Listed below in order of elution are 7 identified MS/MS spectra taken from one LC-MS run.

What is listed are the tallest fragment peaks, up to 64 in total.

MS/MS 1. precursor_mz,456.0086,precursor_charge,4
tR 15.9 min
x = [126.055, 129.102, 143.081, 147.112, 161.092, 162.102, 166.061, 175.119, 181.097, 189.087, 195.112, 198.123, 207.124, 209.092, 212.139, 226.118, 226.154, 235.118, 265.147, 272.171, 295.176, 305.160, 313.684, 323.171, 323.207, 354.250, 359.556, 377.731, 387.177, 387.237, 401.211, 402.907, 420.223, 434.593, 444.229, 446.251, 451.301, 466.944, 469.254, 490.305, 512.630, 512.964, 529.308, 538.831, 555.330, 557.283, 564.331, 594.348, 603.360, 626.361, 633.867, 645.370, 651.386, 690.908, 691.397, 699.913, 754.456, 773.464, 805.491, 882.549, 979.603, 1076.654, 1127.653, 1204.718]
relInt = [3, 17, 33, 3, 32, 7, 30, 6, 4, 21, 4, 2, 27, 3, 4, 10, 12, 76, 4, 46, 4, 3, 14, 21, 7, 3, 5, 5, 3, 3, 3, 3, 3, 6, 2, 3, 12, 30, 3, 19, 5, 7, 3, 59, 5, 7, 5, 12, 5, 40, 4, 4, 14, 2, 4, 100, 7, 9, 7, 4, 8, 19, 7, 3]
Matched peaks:
  161.092 a(2)
  175.119 y(1)
  189.087 b(2)
  195.112 PP internal
  198.123 PQ-CO internal
  207.124 PH-CO internal
  226.118 PQ internal
  226.154 PK internal
  235.118 PH internal
  272.171 y(2)
  313.684 y(5)(2+)
  323.171 PPQ internal
  323.207 PPK internal
  354.250 PKK internal
  359.556 y(9)(3+)
  377.731 y(6)(2+)
  401.211 y(3)
  420.223 PPQP internal
  434.593 y(11)(3+)
  451.301 PPKK internal
  466.944 y(12)(3+)
  490.305 y(8)(2+)
  512.630 y(13)(3+)
  512.964 y(13)(3+)+i
  529.308 y(4)
  538.831 y(9)(2+)
  557.283 PHPPQ internal
  594.348 y(10)-NH3(2+)
  626.361 y(5)
  645.370 PPQPPK internal
  651.386 y(11)(2+)
  690.908 y(12)-H2O(2+)
  691.397 y(12)-NH3(2+)
  699.913 y(12)(2+)
  754.456 y(6)
  882.549 y(7)
  979.603 y(8)
  1076.654 y(9)
  1204.718 y(10)
Best match: STPHPPQPPKKPKEPR - confident
Formula: C82H133N25O22
Share of listed intensity explained: 79%
Cleavages seen: 14 of 15
Taxon: Homo sapiens

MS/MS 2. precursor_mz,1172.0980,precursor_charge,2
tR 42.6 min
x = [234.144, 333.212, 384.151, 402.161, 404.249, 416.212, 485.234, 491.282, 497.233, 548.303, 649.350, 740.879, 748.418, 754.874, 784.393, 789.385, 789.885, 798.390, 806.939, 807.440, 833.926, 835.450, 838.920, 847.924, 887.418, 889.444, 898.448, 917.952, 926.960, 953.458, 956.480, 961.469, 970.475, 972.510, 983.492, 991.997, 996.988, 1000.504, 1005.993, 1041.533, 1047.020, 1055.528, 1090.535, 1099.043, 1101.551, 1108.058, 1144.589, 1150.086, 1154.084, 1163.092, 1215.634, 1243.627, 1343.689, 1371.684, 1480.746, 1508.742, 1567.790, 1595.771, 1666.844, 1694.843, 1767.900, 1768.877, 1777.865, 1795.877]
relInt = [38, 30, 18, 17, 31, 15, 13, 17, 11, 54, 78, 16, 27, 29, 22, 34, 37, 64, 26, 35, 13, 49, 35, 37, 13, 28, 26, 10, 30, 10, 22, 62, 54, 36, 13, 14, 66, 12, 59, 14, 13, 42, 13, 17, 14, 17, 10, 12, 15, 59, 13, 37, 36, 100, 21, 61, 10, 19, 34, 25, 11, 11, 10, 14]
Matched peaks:
  234.144 y(2)
  333.212 y(3)
  384.151 b(4)-H2O
  402.161 b(4)
  404.249 y(4)
  491.282 y(5)
  497.233 b(5)-H2O
  548.303 y(6)
  649.350 y(7)
  748.418 y(8)
  754.874 b(14)(2+)
  789.385 b(15)-H2O(2+)
  789.885 b(15)-H2O(2+)+i
  798.390 b(15)(2+)
  806.939 y(16)(2+)
  807.440 y(16)(2+)+i
  835.450 y(9)
  838.920 b(16)-H2O(2+)
  847.924 b(16)(2+)
  887.418 b(8)
  889.444 b(17)-H2O(2+)
  898.448 b(17)(2+)
  917.952 b(18)-H2O(2+)
  926.960 b(18)(2+)
  961.469 b(19)-H2O(2+)
  970.475 b(19)(2+)
  972.510 y(10)
  996.988 b(20)-H2O(2+)
  1000.504 b(9)
  1005.993 b(20)(2+)
  1047.020 b(21)-NH3(2+)
  1055.528 b(21)(2+)
  1090.535 b(22)-NH3(2+)
  1099.043 b(22)(2+)
  1101.551 b(10)
  1163.092 parent-H2O(2+)
  1215.634 a(12)
  1243.627 b(12)
  1343.689 y(14)
  1371.684 b(13)
  1480.746 a(14)
  1508.742 b(14)
  1595.771 b(15)
  1666.844 a(16)
  1694.843 b(16)
  1767.900 a(17)
  1777.865 b(17)-H2O
  1795.877 b(17)
Best match: (+42.01)-SGQSLTDRITAAQHSVTGSAVSK - confident
Formula: C96H163N31O37
Share of listed intensity explained: 88%
Cleavages seen: 16 of 22
Taxon: Homo sapiens

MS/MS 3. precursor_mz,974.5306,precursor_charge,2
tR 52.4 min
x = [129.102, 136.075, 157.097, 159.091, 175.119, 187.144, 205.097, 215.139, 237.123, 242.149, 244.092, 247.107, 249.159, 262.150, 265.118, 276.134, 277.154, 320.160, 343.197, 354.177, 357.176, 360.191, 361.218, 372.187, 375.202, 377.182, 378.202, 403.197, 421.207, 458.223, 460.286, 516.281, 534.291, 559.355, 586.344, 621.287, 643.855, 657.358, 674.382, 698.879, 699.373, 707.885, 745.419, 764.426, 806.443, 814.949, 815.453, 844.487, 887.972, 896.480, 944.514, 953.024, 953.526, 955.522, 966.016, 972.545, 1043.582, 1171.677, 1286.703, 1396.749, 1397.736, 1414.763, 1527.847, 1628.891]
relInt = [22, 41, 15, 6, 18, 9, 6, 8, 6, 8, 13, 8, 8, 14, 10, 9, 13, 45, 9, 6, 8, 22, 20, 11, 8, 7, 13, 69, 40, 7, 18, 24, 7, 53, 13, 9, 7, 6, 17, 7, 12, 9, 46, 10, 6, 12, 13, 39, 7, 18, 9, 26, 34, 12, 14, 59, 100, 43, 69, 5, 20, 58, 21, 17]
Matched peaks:
  129.102 a(1)
  136.075 immonium Y
  157.097 b(1)
  175.119 y(1)
  187.144 TL-CO internal
  215.139 TL internal
  237.123 YT-CO internal
  242.149 LQ internal
  244.092 QD internal
  247.107 YT-H2O internal
  262.150 y(2)
  265.118 YT internal
  320.160 b(2)
  343.197 TLQ internal
  357.176 LQD internal
  360.191 YTL-H2O internal
  361.218 y(3)
  372.187 QDK internal
  378.202 YTL internal
  403.197 b(3)-H2O
  421.207 b(3)
  458.223 TLQD internal
  460.286 y(4)
  516.281 b(4)-H2O
  534.291 b(4)
  559.355 y(5)
  586.344 y(11)(2+)
  643.855 y(12)(2+)
  657.358 y(6)-NH3
  674.382 y(6)
  698.879 y(13)-H2O(2+)
  699.373 y(13)-NH3(2+)
  707.885 y(13)(2+)
  745.419 y(7)
  764.426 y(14)(2+)
  806.443 y(15)-NH3(2+)
  814.949 y(15)(2+)
  815.453 y(15)(2+)+i
  844.487 y(8)
  887.972 y(16)-NH3(2+)
  896.480 y(16)(2+)
  955.522 y(9)-NH3
  966.016 parent-NH3(2+)
  972.545 y(9)
  1043.582 y(10)
  1171.677 y(11)
  1286.703 y(12)
  1396.749 y(13)-H2O
  1397.736 y(13)-NH3
  1414.763 y(13)
  1527.847 y(14)
  1628.891 y(15)
Best match: (+43.01)-LYTLQDKAQVADVVVSR - confident
Formula: C85H142N24O28
Share of listed intensity explained: 89%
Cleavages seen: 16 of 16
Taxon: Homo sapiens

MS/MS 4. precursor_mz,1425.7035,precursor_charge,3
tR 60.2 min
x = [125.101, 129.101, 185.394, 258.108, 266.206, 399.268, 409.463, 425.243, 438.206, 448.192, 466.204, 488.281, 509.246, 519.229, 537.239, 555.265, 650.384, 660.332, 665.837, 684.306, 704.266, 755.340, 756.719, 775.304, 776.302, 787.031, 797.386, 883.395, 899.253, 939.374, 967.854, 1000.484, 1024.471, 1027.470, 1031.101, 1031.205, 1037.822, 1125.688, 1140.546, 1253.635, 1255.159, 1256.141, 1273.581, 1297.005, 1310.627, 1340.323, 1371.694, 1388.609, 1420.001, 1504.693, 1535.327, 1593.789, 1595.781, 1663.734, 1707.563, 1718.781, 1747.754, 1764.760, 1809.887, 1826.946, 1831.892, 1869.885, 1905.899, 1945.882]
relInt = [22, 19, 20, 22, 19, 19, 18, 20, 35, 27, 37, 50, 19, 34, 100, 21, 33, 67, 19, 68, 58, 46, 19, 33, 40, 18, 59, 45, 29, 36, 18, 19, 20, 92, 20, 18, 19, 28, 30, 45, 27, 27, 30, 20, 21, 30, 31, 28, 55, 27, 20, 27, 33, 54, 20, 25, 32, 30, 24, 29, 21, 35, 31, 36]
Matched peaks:
  129.101 y(1)-H2O
  258.108 b(3)
  438.206 a(5)
  448.192 b(5)-H2O
  466.204 b(5)
  488.281 y(5)
  519.229 b(6)-H2O
  537.239 b(6)
  660.332 y(7)
  684.306 b(7)
  755.340 b(8)
  797.386 y(8)
  883.395 b(9)
  1027.470 y(10)
  1140.546 y(11)
  1253.635 y(12)
  1256.141 y(23)(2+)
  1273.581 b(12)
  1371.694 y(25)-NH3(2+)
  1388.609 b(13)
  1420.001 parent-NH3(3+)
  1595.781 y(15)
  1663.734 b(15)
  1747.754 b(16)-NH3
  1764.760 b(16)
  1869.885 y(33)(2+)
Best match: EGAAHAFAQYNLDQFTPVKIEGYEDQVLITEHGDLGNGK - fairly confident
Formula: C190H284N50O63
Share of listed intensity explained: 54%
Cleavages seen: 17 of 38
Taxon: Homo sapiens

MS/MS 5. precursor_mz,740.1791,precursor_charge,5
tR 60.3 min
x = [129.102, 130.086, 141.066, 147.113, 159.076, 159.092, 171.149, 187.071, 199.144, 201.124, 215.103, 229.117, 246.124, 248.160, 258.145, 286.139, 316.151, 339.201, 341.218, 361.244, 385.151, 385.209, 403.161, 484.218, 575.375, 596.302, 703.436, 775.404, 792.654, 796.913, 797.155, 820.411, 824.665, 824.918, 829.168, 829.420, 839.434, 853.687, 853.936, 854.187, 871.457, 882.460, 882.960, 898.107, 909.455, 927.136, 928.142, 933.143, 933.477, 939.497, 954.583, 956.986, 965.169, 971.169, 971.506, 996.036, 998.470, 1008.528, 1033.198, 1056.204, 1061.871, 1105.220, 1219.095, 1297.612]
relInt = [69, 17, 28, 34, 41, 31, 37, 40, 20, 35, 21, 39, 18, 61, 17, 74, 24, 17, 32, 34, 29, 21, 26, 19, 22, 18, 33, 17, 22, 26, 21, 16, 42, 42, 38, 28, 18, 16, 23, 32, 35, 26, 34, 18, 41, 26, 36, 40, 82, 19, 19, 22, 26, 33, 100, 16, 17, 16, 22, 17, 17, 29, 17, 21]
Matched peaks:
  129.102 y(1)-H2O
  130.086 y(1)-NH3
  147.113 y(1)
  159.076 a(2)
  159.092 immonium W
  187.071 b(2)
  248.160 y(2)
  258.145 a(3)
  286.139 b(3)
  316.151 VES internal
  361.244 y(3)
  385.151 ESW-H2O internal
  385.209 b(4)
  403.161 ESW internal
  575.375 y(5)
  703.436 y(6)
  933.143 y(25)(3+)
  933.477 y(25)(3+)+i
  1061.871 y(28)(3+)
Best match: ADVVESWIGEKENSLKTDDYGRDLSSVQTLLTK - fairly confident
Formula: C160H258N42O58
Share of listed intensity explained: 37%
Cleavages seen: 10 of 32
Taxon: Homo sapiens

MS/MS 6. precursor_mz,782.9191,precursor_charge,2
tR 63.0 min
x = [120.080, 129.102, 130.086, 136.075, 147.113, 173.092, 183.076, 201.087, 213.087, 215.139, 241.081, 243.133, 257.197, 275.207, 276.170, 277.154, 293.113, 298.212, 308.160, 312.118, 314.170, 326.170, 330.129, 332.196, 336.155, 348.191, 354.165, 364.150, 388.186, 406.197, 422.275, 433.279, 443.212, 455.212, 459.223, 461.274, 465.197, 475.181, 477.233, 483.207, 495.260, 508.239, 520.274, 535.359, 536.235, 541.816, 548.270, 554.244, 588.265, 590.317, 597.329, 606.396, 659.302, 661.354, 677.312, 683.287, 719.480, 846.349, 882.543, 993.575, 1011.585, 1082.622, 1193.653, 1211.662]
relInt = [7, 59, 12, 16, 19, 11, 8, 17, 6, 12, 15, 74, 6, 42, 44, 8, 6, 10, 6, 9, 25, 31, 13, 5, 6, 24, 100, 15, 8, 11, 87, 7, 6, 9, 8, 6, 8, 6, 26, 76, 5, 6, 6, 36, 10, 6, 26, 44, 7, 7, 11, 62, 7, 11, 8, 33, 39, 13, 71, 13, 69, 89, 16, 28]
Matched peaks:
  120.080 immonium F
  129.102 y(1)-H2O
  130.086 y(1)-NH3
  136.075 immonium Y
  147.113 y(1)
  173.092 EA-CO internal
  183.076 EA-H2O internal
  201.087 EA internal
  213.087 a(2)
  215.139 EL-CO internal
  241.081 b(2)
  243.133 EL internal
  257.197 y(2)-H2O
  275.207 y(2)
  276.170 FK internal
  277.154 YL internal
  293.113 EY internal
  298.212 LAI internal
  312.118 EAE-H2O internal
  314.170 LEA internal
  326.170 a(3)
  330.129 EAE internal
  332.196 AIF internal
  336.155 b(3)-H2O
  348.191 YLA internal
  354.165 b(3)
  364.150 AEY internal
  388.186 EYL-H2O internal
  406.197 EYL internal
  422.275 y(3)
  443.212 ELEA internal
  455.212 a(4)
  461.274 YLAI internal
  465.197 b(4)-H2O
  477.233 AEYL internal
  483.207 b(4)
  535.359 y(4)
  536.235 b(5)-H2O
  541.816 y(9)(2+)
  554.244 b(5)
  597.329 y(10)-H2O(2+)
  606.396 y(5)
  683.287 b(6)
  719.480 y(6)
  846.349 b(7)
  882.543 y(7)
  993.575 y(8)-H2O
  1011.585 y(8)
  1082.622 y(9)
  1193.653 y(10)-H2O
  1211.662 y(10)
Best match: (-17.03)-QELEAEYLAIFKK - confident
Formula: C74H113N15O22
Share of listed intensity explained: 93%
Cleavages seen: 11 of 12

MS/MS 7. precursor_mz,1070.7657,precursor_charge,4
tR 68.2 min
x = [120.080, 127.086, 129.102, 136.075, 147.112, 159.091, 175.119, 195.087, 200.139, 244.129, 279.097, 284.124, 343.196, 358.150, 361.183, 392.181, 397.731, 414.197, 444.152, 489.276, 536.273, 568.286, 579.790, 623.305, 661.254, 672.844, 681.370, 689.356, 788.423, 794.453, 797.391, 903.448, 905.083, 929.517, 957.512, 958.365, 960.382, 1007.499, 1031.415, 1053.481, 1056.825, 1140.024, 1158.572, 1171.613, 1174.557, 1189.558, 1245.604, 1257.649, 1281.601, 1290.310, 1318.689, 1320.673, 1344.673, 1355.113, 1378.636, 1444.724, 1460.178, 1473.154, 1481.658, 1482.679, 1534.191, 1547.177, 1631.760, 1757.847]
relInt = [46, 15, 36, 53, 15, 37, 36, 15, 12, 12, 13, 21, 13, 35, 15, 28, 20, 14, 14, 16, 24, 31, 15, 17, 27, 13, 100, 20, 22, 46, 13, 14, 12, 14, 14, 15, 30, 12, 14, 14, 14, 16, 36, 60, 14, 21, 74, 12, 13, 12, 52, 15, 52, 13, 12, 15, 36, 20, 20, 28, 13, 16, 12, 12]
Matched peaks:
  120.080 immonium F
  136.075 immonium Y
  175.119 y(1)
  195.087 b(2)
  200.139 KA internal
  279.097 YD internal
  284.124 PDA internal
  358.150 b(3)
  361.183 y(3)
  392.181 IYD internal
  397.731 b(7)(2+)
  414.197 GEQV internal
  444.152 PDAC(+57.02) internal
  489.276 y(4)
  536.273 y(10)(2+)
  568.286 b(5)
  579.790 y(11)(2+)
  623.305 y(12)(2+)
  672.844 y(13)(2+)
  681.370 b(6)
  689.356 y(6)
  788.423 y(7)
  794.453 b(7)
  903.448 y(8)
  929.517 a(8)
  957.512 b(8)
  1158.572 y(11)
  1171.613 b(10)
  1174.557 y(22)(2+)
  1245.604 y(12)
  1318.689 b(11)
  1344.673 y(13)
  1355.113 b(23)(2+)
  1473.154 y(27)-NH3(2+)
  1757.847 y(17)
Best match: HGYPLIIYDVFPDAC(+57.02)K(+43.01)EFQDAGEQVVSSPADVAEKADR - confident
Formula: C189H283N49O63S
Share of listed intensity explained: 66%
Cleavages seen: 21 of 37
Taxon: Homo sapiens

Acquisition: The sample originates from Homo sapiens. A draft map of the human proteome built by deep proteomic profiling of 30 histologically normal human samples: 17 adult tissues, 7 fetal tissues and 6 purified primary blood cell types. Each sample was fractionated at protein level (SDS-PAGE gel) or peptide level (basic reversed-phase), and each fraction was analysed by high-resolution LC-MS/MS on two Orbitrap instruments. Sample details: clinical group: histologically normal; time: fetal; material: testis; extract: basic reversed-phase peptide fractionation; method: basic reversed-phase fractionation, LTQ Orbitrap Elite; fraction: 11. The protein sample was treated with trypsin for digestion. The fragments were produced by HCD.